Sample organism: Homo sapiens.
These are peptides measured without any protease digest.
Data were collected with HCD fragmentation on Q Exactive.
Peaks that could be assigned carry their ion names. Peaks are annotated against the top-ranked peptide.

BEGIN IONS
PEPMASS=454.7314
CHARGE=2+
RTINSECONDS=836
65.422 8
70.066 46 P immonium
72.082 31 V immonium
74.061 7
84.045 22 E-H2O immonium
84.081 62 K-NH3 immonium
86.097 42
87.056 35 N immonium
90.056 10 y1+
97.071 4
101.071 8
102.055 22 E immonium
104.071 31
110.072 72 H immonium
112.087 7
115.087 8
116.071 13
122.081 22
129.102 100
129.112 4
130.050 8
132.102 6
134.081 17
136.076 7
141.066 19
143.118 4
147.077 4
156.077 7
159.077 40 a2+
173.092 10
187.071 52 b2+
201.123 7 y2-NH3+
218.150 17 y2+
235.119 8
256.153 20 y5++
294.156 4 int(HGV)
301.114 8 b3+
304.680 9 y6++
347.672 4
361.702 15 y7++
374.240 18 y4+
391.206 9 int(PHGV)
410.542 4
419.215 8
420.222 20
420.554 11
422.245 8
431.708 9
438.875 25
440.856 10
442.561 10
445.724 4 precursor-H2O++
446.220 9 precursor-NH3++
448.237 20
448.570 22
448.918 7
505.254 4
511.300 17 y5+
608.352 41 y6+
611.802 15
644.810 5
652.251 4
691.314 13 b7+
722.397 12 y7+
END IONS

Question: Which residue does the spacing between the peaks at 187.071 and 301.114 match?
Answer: Subtraction gives 114.043, which matches the residue mass of asparagine (N) (114.043).

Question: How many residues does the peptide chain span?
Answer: 9 amino acid residues.

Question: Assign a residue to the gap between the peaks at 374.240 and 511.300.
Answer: Spacing 137.060 -> histidine (H), residue mass 137.059.

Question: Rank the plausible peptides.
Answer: GENPHGVKA [near certain, 99%]

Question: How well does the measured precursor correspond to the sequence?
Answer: Compared with the calculated m/z (454.7329), the error amounts to -3.2 ppm.

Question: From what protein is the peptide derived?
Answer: Prolyl 3-hydroxylase 2 (P3H2, Q8IVL5), residues 648 to 656.

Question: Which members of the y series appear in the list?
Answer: y1, y2, y4, y5, y6 and y7.